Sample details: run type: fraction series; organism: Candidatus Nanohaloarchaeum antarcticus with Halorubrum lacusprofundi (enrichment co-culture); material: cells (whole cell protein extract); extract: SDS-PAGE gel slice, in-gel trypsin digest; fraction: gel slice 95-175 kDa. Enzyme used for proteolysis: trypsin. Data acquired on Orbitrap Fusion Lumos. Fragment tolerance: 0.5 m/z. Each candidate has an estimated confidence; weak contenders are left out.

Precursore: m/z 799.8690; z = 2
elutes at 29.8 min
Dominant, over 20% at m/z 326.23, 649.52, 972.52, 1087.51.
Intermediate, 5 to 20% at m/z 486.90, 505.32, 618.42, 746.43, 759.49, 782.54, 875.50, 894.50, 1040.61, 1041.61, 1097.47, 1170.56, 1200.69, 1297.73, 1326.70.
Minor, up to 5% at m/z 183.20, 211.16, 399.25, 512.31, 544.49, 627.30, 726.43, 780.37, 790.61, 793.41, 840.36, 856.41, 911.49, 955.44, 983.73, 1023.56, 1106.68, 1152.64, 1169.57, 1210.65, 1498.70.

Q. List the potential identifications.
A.
1) DGEPLDPEQLSGGER (99%)

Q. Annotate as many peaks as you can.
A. 505.32 (y5) | 618.42 (y6) | 746.43 (y7) | 875.50 (y8) | 972.52 (y9) | 486.90 (y9^2) | 1087.51 (y10) | 544.49 (y10^2) | 1200.69 (y11) | 1297.73 (y12) | 649.52 (y12^2) | 399.25 (b4) | 512.31 (b5) | 627.30 (b6) | 955.44 (y9-NH3) | 1210.65 (a12)